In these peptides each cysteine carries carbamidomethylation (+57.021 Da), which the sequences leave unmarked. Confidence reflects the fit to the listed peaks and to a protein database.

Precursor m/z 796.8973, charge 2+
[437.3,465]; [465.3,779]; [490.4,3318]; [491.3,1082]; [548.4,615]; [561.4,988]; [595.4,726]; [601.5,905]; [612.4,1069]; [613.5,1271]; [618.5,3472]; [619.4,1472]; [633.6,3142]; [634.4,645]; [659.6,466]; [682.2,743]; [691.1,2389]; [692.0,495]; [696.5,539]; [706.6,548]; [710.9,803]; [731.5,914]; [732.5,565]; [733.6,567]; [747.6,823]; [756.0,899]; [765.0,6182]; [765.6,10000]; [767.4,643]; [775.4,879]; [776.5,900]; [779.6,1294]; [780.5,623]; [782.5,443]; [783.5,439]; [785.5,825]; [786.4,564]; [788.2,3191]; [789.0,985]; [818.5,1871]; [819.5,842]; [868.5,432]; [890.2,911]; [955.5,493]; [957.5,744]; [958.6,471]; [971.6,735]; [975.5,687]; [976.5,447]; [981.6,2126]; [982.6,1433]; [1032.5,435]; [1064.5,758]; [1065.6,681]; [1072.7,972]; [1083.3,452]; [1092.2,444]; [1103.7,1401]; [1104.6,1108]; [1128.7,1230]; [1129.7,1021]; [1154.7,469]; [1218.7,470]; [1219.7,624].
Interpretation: VIDHM(ox)YSIGAPFAR - 99%
Modifications: oxidation on M5
Formula: C72H109N19O20S
Mass error: -1.0 ppm
Matched intensity: 50%
Bond coverage: 9 of 13
Organism: Cutibacterium granulosum
Measured neutral mass: 1591.780 Da
Residues whose order the peaks leave open: V1-I2, P11-R14
Assigned peaks:
a4 437.3
b4 465.3
y4 490.4
y4 isotope 491.3
y5 561.4
b5-NH3 595.4
b5 612.4
y6 618.5
y6 isotope 619.4
y11 2+ 633.6
y12 2+ 691.1
y7 731.5
y7 isotope 732.5
y13 2+ or a6 747.6
b6 775.4
precursor-H2O 2+ 788.2
y8 818.5
y8 isotope 819.5
b8-H2O 957.5
b8-H2O isotope 958.6
b8 975.5
b8 isotope 976.5
y9 981.6
y9 isotope 982.6
b9 1032.5
b10 1103.7
b10 isotope 1104.6
y10 1128.7
y10 isotope 1129.7

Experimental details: The biological material was derived from Cutibacterium granulosum DSM 20700. Digestion enzyme: trypsin. Mass spectrometer Orbitrap Fusion Lumos, fragmentation CID. The fragment scans are low resolution (about ±0.5 m/z).